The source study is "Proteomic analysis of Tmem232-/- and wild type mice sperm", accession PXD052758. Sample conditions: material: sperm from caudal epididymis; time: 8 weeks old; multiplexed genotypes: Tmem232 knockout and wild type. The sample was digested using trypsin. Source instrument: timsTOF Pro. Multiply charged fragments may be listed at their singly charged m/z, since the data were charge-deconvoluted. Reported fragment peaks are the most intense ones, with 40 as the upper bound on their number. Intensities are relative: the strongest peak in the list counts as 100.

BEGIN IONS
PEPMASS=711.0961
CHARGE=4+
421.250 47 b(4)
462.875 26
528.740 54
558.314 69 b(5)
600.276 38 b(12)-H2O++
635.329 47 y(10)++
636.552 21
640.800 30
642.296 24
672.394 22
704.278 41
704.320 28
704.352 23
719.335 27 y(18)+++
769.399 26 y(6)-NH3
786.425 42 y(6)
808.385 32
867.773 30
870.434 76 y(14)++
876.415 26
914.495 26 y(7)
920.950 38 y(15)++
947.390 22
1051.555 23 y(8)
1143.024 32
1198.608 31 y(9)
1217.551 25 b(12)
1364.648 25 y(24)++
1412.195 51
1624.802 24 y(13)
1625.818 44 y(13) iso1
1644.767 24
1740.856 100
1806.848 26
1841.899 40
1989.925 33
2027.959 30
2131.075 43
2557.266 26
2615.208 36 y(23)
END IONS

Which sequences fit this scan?
#1 LIGHHGAEDATDAFHAFHQDLHFVR [0.99]